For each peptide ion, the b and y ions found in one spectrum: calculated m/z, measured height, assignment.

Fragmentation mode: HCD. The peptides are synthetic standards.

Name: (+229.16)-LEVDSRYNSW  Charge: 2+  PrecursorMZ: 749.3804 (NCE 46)
1155.506   8.00 <y9>
1026.464   4.00 <y8>
812.369   62.99 <y6>
773.424   21.00 <b5>
725.337   5.00 <y5>
686.392   91.99 <b4>
571.365   34.01 <b3>
472.297   100.00 <b2>
465.266   4.00 <b6^2+>
343.254   42.99 <b1>
292.129   16.00 <y2>
205.097   20.00 <y1>

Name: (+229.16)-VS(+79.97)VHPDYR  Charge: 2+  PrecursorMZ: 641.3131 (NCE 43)
786.389   1.00 <y6>
687.321   2.00 <y5>
550.262   6.00 <y4>
453.209   1.00 <y3>
338.182   100.00 <y2>
329.239   10.00 <b1>
175.119   25.00 <y1>

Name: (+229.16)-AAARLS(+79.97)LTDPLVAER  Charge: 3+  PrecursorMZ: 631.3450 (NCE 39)
1013.563   3.00 <y9>
900.479   4.00 <y8>
799.431   5.00 <y7>
709.884   3.00 <b11^2+>
684.404   100.00 <y6>
604.816   8.00 <b9^2+>
587.351   6.00 <y5>
474.267   7.00 <y4>
443.282   5.00 <b3>
375.199   7.00 <y3>
372.244   5.00 <b2>
356.737   4.00 <b5^2+>
342.706   3.00 <y6^2+>
304.162   2.00 <y2>
301.207   6.00 <b1>
300.195   25.00 <b4^2+>
175.119   66.99 <y1>

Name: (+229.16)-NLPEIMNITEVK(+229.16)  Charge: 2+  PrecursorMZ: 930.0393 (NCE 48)
1041.560   2.00 <b7>
927.517   1.00 <b6>
818.518   1.00 <y5>
796.477   5.00 <b5>
705.434   4.00 <y4>
683.393   17.00 <b4>
604.387   3.00 <y3>
554.350   2.00 <b3>
475.344   8.00 <y2>
457.297   26.00 <b2>
376.276   18.01 <y1>
344.213   100.00 <b1>

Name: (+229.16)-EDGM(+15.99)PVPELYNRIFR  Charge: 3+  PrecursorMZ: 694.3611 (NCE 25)
1207.658   39.99 <y9>
1100.513   30.00 <b8>
953.982   56.98 <b14^2+>
880.448   7.00 <b13^2+>
874.418   23.00 <b6>
861.935   15.00 <y14^2+>
823.906   11.00 <b12^2+>
804.422   83.01 <y13^2+>
702.393   22.00 <y11^2+>
678.297   85.01 <b4>
604.333   31.01 <y9^2+>
531.261   9.00 <b3>
491.285   100.00 <y7^2+>
474.240   62.99 <b2>
435.271   4.00 <y3>
359.213   14.00 <b1>
322.187   4.00 <y2>
175.119   50.98 <y1>

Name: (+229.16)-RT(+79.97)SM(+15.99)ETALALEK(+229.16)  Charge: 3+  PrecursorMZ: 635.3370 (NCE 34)
974.608   6.00 <y7>
873.561   14.00 <y6>
802.524   20.00 <y5>
700.346   5.00 <b10^2+>
689.440   96.00 <y4>
643.804   25.00 <b9^2+>
618.402   89.99 <y3>
608.286   33.01 <b8^2+>
567.285   4.00 <b2>
552.329   3.00 <y8^2+>
551.744   30.00 <b7^2+>
516.225   14.00 <b6^2+>
505.318   100.00 <y2>
465.701   21.00 <b5^2+>
401.180   8.00 <b4^2+>
386.271   5.00 <b1>
376.276   87.99 <y1>
327.662   5.00 <b3^2+>
309.705   4.00 <y3^2+>
284.146   18.99 <b2^2+>
193.639   3.00 <b1^2+>

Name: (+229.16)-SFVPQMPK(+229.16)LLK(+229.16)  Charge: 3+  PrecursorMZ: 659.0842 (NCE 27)
1056.755   8.00 <y5>
919.491   15.00 <b6>
830.025   8.00 <y10^2+>
800.488   13.00 <b10^2+>
788.450   11.00 <b5>
756.491   11.00 <y9^2+>
743.946   11.00 <b9^2+>
706.957   100.00 <y8^2+>
687.404   16.00 <b8^2+>
660.392   17.00 <b4>
658.430   66.99 <y7^2+>
602.444   8.00 <y3>
594.401   18.01 <y6^2+>
563.339   50.98 <b3>
528.881   89.01 <y5^2+>
489.360   7.00 <y2>
464.271   11.00 <b2>
376.276   16.00 <y1>
317.202   11.00 <b1>

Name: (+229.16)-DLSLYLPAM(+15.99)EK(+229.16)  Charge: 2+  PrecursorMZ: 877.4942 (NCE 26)
1409.791   4.76 <y10>
1296.707   9.52 <y9>
1209.675   4.76 <y8>
1096.591   19.04 <y7>
934.545   100.00 <b6>
933.528   23.80 <y6>
821.461   80.96 <b5>
820.444   85.69 <y5>
658.397   28.56 <b4>
545.313   23.80 <b3>
505.318   9.52 <y2>
458.281   23.80 <b2>
376.276   19.04 <y1>
345.197   19.04 <b1>

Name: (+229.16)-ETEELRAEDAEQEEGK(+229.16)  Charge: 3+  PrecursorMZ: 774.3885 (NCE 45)
1861.898   1.00 <y14>
1732.855   2.00 <y13>
1502.717   3.00 <b11>
1373.675   2.00 <b10>
1334.627   4.00 <y10>
1302.637   12.00 <b9>
1263.590   2.00 <y9>
1187.611   3.00 <b8>
1134.548   5.00 <y8>
1019.521   18.01 <y7>
987.531   3.00 <b6>
981.976   2.00 <y15^2+>
948.484   6.00 <y6>
944.934   1.00 <b14^2+>
931.452   4.00 <y14^2+>
880.413   5.00 <b13^2+>
866.931   4.00 <y13^2+>
831.430   29.00 <b5>
819.441   12.00 <y5>
815.892   7.00 <b12^2+>
802.410   26.00 <y12^2+>
751.862   9.00 <b11^2+>
745.868   1.00 <y11^2+>
718.346   100.00 <b4>
691.382   26.00 <y4>
687.341   4.00 <b10^2+>
651.822   43.99 <b9^2+>
594.309   12.00 <b8^2+>
589.303   54.00 <b3>
562.340   36.01 <y3>
529.788   2.00 <b7^2+>
494.269   11.00 <b6^2+>
460.260   22.00 <b2>
433.297   66.02 <y2>
376.276   24.00 <y1>
359.213   41.99 <b1>

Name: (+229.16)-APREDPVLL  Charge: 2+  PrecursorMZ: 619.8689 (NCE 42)
994.552   2.00 <b7>
938.531   2.00 <y8>
798.431   7.00 <b5>
554.322   2.00 <b8^2+>
497.780   6.00 <b7^2+>
448.245   7.00 <b6^2+>
399.719   100.00 <b5^2+>
342.206   7.00 <b4^2+>
301.207   9.00 <b1>
245.186   5.00 <y2>
132.102   2.00 <y1>

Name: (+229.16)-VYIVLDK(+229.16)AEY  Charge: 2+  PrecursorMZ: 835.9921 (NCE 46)
1179.682   2.00 <y8>
1066.598   3.00 <y7>
967.530   5.00 <y6>
932.565   10.00 <b6>
854.446   5.00 <y5>
817.539   5.00 <b5>
739.419   17.00 <y4>
704.454   22.00 <b4>
645.415   2.00 <b7^2+>
605.386   52.98 <b3>
492.302   100.00 <b2>
329.239   83.98 <b1>

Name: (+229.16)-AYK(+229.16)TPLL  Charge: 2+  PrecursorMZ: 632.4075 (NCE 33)
963.608   10.00 <y6>
922.576   8.00 <b4>
821.529   6.00 <b3>
800.544   8.00 <y5>
566.860   100.00 <b6^2+>
510.318   2.00 <b5^2+>
464.271   8.00 <b2>
461.792   62.01 <b4^2+>
443.286   4.00 <y4>
342.239   11.00 <y3>
301.207   21.00 <b1>
245.186   2.00 <y2>

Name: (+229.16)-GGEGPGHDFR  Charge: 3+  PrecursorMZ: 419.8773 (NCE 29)
785.369   5.00 <y7>
728.347   8.00 <y6>
684.351   35.01 <b6>
631.295   50.98 <y5>
627.330   2.00 <b5>
574.273   27.00 <y4>
530.277   100.00 <b4>
473.256   41.99 <b3>
468.722   31.01 <b8^2+>
437.214   37.99 <y3>
411.209   9.00 <b7^2+>
393.188   26.00 <y7^2+>
364.677   24.00 <y6^2+>
344.213   12.00 <b2>
322.187   85.01 <y2>
316.151   4.00 <y5^2+>
287.640   56.01 <y4^2+>
175.119   14.00 <y1>

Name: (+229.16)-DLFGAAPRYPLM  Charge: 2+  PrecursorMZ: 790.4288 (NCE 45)
1235.661   17.00 <y11>
1122.576   7.00 <y10>
975.508   5.00 <y9>
918.487   5.00 <y8>
804.445   38.99 <b6>
776.412   12.00 <y6>
733.408   54.98 <b5>
679.360   4.00 <y5>
662.371   43.99 <b4>
605.350   16.00 <b3>
529.303   18.99 <b8^2+>
523.258   10.00 <y4>
458.281   25.00 <b2>
360.195   18.99 <y3>
345.197   100.00 <b1>
263.142   15.00 <y2>
150.058   4.00 <y1>